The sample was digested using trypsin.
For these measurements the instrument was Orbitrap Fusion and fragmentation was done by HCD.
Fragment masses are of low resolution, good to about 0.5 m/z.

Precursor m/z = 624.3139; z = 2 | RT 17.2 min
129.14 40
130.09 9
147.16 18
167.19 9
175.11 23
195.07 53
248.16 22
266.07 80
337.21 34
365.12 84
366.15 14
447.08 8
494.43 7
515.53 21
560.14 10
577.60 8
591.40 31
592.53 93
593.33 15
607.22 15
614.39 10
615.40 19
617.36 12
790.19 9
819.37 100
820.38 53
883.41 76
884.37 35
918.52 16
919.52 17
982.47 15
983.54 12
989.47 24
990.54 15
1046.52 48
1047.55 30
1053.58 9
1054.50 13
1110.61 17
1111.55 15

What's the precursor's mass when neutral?
The value is 1246.613 Da, the product of (m/z − 1.00728) and 2.

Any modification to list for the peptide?
Yes. To be listed: oxidation on M10.

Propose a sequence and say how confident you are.
1. HGAVPLSTYM(ox)R (99%)

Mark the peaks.
365.12  b_4+
266.07  b_3+
883.41  y_7+
195.07  b_2+
884.37  y_7+ 13C
337.21  y_5++ or a_4+
175.11  y_1+
248.16  b_3-H2O+
615.40  precursor-H2O++
1110.61  y_10+
982.47  y_8+
1111.55  y_10+ 13C
366.15  b_4+ 13C
983.54  y_8+ 13C
167.19  a_2+
1053.58  y_9+

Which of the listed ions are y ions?
y1, y7, y8, y9 and y10.

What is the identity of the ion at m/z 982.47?
Ion: y_8+. m/z: 982.47. Corresponds to the last 8 residues (VPLSTYMR), charge 1+.

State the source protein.
Large ribosomal subunit protein eL21 (rpl21, P49628), residues 6 to 16; the same sequence is also encoded elsewhere (other genes: 3).

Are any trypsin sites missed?
None present.